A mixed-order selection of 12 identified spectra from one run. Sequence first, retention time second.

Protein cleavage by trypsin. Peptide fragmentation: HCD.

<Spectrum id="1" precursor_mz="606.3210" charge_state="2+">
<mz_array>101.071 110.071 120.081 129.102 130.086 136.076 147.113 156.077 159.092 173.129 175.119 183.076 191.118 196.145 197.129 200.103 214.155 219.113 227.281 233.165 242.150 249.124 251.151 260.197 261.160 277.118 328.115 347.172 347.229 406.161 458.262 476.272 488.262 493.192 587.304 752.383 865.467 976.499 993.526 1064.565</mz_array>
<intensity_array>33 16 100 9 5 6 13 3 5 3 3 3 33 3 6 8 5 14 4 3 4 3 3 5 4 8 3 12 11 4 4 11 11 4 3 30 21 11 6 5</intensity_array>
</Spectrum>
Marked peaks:
ion	m/z
F immonium	120.081
Q immonium	101.071
a2+	191.118
y6+	752.383
y7+	865.467
b2+	219.113
y1+	147.113
b3+	347.172
y3+	347.229
y4+	476.272
y8-NH3+	976.499
y8-H2O++	488.262
y1-H2O+	129.102
FE internal	277.118
AQ internal	200.103
y8+	993.526
y2+	260.197
y1-NH3+	130.086
y9+	1064.565
QL-CO internal	214.155
LF internal	261.160
y4-H2O+	458.262
QL internal	242.150
FEE internal	406.161
FEES internal	493.192
FE-CO internal	249.124
LF-CO internal	233.165
y5-H2O+	587.304
Putative IDs: {"FAQLFEESLK": "99%"}
tR = 45.3 min

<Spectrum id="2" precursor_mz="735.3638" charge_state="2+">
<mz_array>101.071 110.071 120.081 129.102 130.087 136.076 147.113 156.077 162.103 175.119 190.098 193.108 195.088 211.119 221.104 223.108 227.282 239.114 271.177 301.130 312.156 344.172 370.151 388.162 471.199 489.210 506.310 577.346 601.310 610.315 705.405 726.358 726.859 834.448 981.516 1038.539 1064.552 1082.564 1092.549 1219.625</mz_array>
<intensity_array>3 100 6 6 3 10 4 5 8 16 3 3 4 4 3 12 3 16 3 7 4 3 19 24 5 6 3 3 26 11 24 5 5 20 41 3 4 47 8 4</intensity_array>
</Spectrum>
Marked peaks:
ion	m/z
H immonium	110.071
y10+	1082.564
y9+	981.516
y11-H2O++	601.310
y7+	705.405
b3+	388.162
y8+	834.448
b3-H2O+	370.151
y1+	175.119
HT internal	239.114
a2+	223.108
y11++	610.315
Y immonium	136.076
YH internal	301.130
F immonium	120.081
b4+	489.210
prec-H2O++ 13C	726.859
b4-H2O+	471.199
prec-H2O++	726.358
y11+	1219.625
HT-CO internal	211.119
y10-H2O+	1064.552
HT-H2O internal	221.104
y5+	577.346
y2-NH3+	271.177
y4+	506.310
Putative IDs: {"SYHTFEGAAAFLR": "99%"}
tR = 39.2 min

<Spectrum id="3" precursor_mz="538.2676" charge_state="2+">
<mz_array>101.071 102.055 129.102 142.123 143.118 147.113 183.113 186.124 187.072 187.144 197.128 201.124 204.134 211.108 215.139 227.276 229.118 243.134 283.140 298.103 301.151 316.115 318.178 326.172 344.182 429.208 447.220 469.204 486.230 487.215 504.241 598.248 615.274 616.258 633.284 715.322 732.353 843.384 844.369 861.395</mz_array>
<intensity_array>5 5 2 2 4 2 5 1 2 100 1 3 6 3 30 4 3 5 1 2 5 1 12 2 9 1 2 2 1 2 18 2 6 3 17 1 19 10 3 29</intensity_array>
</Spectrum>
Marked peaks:
ion	m/z
a2+	187.144
b2+	215.139
y8+	861.395
y7+	732.353
y5+	504.241
y6+	633.284
y3+	318.178
y8-H2O+	843.384
b3+	344.182
y6-H2O+	615.274
y2+	204.134
LE internal	243.134
E immonium	102.055
y3-NH3+	301.151
y8-NH3+	844.369
EV-CO internal	201.124
EV internal	229.118
y6-NH3+	616.258
EV-H2O internal	211.108
y4+	447.220
y5-NH3+	487.215
y1-H2O+	129.102
EG internal	187.072
y1+	147.113
b3-H2O+	326.172
EGE-H2O internal	298.103
y7-NH3+	715.322
y4-H2O+	429.208
EGE internal	316.115
y5-H2O+	486.230
b2-H2O+	197.128
y2-H2O+	186.124
Putative IDs: {"TLEVEGENGK": "99%"}
tR = 10.4 min

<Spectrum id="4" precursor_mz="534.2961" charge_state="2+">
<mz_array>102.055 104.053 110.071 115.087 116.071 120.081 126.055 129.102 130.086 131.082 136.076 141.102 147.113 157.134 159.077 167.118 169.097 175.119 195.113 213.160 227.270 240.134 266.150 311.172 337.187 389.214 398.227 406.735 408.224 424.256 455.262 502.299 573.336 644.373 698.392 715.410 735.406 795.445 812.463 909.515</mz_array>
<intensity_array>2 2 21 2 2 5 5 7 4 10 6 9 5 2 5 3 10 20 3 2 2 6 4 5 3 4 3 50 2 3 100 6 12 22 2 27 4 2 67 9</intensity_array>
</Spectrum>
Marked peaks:
ion	m/z
y9++	455.262
y8+	812.463
y8++	406.735
y7+	715.410
y6+	644.373
y1+	175.119
y5+	573.336
a2+	131.082
AP internal	169.097
y9+	909.515
AP-CO internal	141.102
y4+	502.299
PAA internal	240.134
PAAA internal	311.172
b2+	159.077
y3+	389.214
APP internal	266.150
PP internal	195.113
APPA internal	337.187
PAAAI internal	424.256
PP-CO internal	167.118
PPAAA internal	408.224
IV internal	213.160
Putative IDs: {"SAPPAAAIVDR": "99%"}
tR = 19.4 min

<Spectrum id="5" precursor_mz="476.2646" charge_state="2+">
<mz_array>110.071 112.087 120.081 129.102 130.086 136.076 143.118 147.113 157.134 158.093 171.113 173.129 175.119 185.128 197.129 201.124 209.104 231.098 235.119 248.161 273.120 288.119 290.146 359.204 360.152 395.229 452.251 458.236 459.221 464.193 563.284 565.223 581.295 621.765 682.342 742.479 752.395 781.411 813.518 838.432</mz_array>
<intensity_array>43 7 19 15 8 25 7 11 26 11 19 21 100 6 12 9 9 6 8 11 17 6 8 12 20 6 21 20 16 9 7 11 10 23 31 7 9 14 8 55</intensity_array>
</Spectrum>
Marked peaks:
ion	m/z
y8+	838.432
y6+	682.342
y4+	452.251
F immonium	120.081
b2+	171.113
y1-H2O+	129.102
y7+	781.411
y2+	248.161
y1+	147.113
y5+	581.295
y1-NH3+	130.086
a2+	143.118
y5-H2O+	563.284
TEG internal	288.119
y3+	395.229
Putative IDs: {"IGVTEGFTK": "90%"}
tR = 21.9 min

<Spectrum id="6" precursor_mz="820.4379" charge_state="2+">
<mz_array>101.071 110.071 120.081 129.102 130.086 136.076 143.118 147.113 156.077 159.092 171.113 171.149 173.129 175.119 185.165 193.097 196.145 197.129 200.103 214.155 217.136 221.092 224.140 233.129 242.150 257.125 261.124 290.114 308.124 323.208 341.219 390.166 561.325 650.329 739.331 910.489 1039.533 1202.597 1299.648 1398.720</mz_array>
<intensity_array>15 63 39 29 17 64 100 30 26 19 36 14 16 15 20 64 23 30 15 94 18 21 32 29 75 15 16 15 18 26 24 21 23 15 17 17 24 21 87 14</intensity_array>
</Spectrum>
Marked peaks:
ion	m/z
a2+	214.155
y11+	1299.648
b2+	242.150
Y immonium	136.076
b2-H2O+	224.140
VP internal	197.129
y1+	147.113
y1-H2O+	129.102
PY-CO internal	233.129
b3-H2O+	323.208
b3+	341.219
y9+	1039.533
y5+	561.325
PYE internal	390.166
y10+	1202.597
y8+	910.489
PYESYV internal	739.331
y1-NH3+	130.086
PY internal	261.124
a1+	101.071
y11++	650.329
y12+	1398.720
Putative IDs: {"QIVPYESYVTLAEK": "99%"}
tR = 51.9 min

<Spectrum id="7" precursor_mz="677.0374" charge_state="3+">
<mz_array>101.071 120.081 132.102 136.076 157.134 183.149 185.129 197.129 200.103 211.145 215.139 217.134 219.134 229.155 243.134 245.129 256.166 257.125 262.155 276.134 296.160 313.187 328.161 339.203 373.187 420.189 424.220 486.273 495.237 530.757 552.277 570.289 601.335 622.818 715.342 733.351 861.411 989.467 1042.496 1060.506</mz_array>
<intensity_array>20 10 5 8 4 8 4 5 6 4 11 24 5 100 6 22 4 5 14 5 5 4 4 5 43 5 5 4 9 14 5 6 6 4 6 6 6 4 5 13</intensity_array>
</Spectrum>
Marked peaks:
ion	m/z
y2+	229.155
PFQ internal	373.187
PF-CO internal	217.134
PF internal	245.129
Q immonium	101.071
b9+	1060.506
a2+	215.139
F immonium	120.081
Y immonium	136.076
AQ internal	200.103
b7+	861.411
b5+	570.289
b6-H2O+	715.342
b2+	243.134
y5+	601.335
b6+	733.351
QQ internal	257.125
QQY internal	420.189
b4-H2O+	424.220
y3-H2O+	339.203
FQ internal	276.134
y1+	132.102
b5-H2O+	552.277
b9-H2O+	1042.496
b3-H2O+	296.160
IA internal	185.129
b8+	989.467
AQQ internal	328.161
IA-CO internal	157.134
IAQ internal	313.187
ALA internal	256.166
y2-H2O+	211.145
y4-H2O+	486.273
Putative IDs: {"EIAQQYQQALAALPFQPL": "90%"}
tR = 83.0 min

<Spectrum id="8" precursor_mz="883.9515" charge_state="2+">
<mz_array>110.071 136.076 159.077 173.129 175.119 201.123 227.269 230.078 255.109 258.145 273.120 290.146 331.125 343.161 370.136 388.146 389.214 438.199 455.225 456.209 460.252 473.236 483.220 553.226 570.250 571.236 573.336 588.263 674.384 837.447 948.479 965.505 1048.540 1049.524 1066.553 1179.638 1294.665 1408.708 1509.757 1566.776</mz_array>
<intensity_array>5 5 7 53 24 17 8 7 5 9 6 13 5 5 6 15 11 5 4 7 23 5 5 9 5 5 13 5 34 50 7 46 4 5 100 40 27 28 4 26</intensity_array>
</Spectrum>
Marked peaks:
ion	m/z
y9+	1066.553
a2+	173.129
y7+	837.447
y8+	965.505
y10+	1179.638
y6+	674.384
y12+	1408.708
y11+	1294.665
y14+	1566.776
y1+	175.119
y4+	460.252
b2+	201.123
GTND internal	388.146
y5+	573.336
y2+	290.146
y3+	389.214
b3+	258.145
y8-NH3+	948.479
ND internal	230.078
b5-NH3+	456.209
GT internal	159.077
y2-NH3+	273.120
TND internal	331.125
b6-H2O+	570.250
b6+	588.263
Y immonium	136.076
b6-NH3+	571.236
b5+	473.236
NDL internal	343.161
y9-NH3+	1049.524
y13+	1509.757
b5-H2O+	455.225
y9-H2O+	1048.540
Putative IDs: {"SIGTNDLTQYTLAVDR": "99%"}
tR = 50.0 min

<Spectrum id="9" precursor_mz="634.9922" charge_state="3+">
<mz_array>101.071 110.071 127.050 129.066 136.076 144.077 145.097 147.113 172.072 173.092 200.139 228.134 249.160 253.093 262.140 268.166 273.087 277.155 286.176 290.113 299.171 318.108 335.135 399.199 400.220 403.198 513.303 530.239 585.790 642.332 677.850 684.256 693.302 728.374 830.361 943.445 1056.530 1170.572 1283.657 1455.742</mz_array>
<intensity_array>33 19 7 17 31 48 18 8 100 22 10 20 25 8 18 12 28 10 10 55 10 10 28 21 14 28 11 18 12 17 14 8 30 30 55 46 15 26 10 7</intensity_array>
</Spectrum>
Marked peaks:
ion	m/z
b1+	172.072
y6+	830.361
a1+	144.077
y7+	943.445
Q immonium	101.071
Y immonium	136.076
y5+	693.302
y12++	728.374
b2+	335.135
y9+	1170.572
YI-CO internal	249.160
TA internal	173.092
y3+	399.199
LN internal	228.134
H immonium	110.071
TA-CO internal	145.097
y4+	530.239
y2+	262.140
y10++	642.332
y8+	1056.530
y11++	677.850
TALN internal	400.220
y9++	585.790
ITA-H2O internal	268.166
b2-NH3+	318.108
ITA internal	286.176
ALN internal	299.171
y10+	1283.657
LN-CO internal	200.139
YI internal	277.155
HD internal	253.093
y1+	147.113
y12+	1455.742
Putative IDs: {"[+43.0058]-QYITALNIIHYMHDK": "85%"}
tR = 65.4 min

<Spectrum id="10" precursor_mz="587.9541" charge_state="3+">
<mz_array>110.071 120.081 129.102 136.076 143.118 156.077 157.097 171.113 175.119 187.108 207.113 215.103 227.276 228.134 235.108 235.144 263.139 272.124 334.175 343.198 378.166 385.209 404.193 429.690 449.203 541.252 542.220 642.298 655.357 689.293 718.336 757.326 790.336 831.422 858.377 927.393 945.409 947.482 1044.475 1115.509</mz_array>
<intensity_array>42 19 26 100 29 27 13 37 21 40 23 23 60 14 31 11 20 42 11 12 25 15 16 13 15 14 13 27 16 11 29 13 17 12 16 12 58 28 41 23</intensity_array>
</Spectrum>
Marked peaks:
ion	m/z
Y immonium	136.076
y8+	945.409
H immonium	110.071
GVD internal	272.124
y9+	1044.475
VS internal	187.108
b2+	171.113
YA internal	235.108
a2+	143.118
y5+	642.298
y1+	156.077
GV-CO internal	129.102
DVY internal	378.166
VD internal	215.103
YA-CO internal	207.113
y10+	1115.509
VY internal	263.139
F immonium	120.081
y3+	404.193
y7+	858.377
b4+	385.209
DVYA internal	449.203
y4+	541.252
y7++	429.690
y6+	757.326
GV internal	157.097
y8-H2O+	927.393
VYA internal	334.175
VY-CO internal	235.144
Putative IDs: {"LGVDVYAVSTDTHFTH": "99%"}
tR = 43.8 min

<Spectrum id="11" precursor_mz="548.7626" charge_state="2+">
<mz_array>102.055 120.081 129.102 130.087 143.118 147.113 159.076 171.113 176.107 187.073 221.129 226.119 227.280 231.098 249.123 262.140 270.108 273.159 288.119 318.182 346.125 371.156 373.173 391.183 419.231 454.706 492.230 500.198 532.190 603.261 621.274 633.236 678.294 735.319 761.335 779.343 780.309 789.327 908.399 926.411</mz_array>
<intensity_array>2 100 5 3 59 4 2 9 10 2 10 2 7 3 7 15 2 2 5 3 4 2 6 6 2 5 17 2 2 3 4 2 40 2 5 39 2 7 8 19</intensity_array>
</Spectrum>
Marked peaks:
ion	m/z
F immonium	120.081
a2+	143.118
y6+	678.294
y7+	779.343
y8+	926.411
y4+	492.230
y2+	262.140
FT-CO internal	221.129
b2+	171.113
y8-H2O+	908.399
FT internal	249.123
y3-H2O+	373.173
y3+	391.183
TGE internal	288.119
y7-H2O+	761.335
y8-H2O++	454.706
y1-H2O+	129.102
y1+	147.113
y5+	621.274
TED internal	346.125
ET internal	231.098
b3+	318.182
y1-NH3+	130.087
y5-H2O+	603.261
TGE-H2O internal	270.108
TG internal	159.076
b4+	419.231
E immonium	102.055
GE internal	187.073
Putative IDs: {"GLFTGETEDK": "99%"}
tR = 19.7 min

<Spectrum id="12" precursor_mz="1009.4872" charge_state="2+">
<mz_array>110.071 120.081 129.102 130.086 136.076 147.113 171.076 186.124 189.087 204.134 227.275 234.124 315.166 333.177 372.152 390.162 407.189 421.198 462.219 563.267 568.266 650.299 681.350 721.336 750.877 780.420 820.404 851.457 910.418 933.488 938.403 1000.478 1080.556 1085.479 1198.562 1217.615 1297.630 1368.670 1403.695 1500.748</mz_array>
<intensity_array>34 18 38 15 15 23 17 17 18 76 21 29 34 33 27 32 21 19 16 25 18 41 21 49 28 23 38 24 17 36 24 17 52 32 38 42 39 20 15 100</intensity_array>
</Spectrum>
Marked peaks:
ion	m/z
y13+	1500.748
y2+	204.134
y10+	1080.556
y7+	721.336
y11+	1217.615
y6+	650.299
b11+	1297.630
y1-H2O+	129.102
b10+	1198.562
y8+	820.404
y9+	933.488
y3-H2O+	315.166
H immonium	110.071
y3+	333.177
b9+	1085.479
b4+	390.162
y13++	750.877
b4-H2O+	372.152
y5+	563.267
b8+	938.403
y1+	147.113
PWHFIV internal	780.420
PWHFI internal	681.350
b12+	1368.670
PWH internal	421.198
PWHF internal	568.266
b2+	189.087
F immonium	120.081
b2-H2O+	171.076
prec-H2O++	1000.478
a8+	910.418
y2-H2O+	186.124
y4+	462.219
y1-NH3+	130.086
y12+	1403.695
Putative IDs: {"STNSQPWHFIVASTEEGK": "99%"}
tR = 43.3 min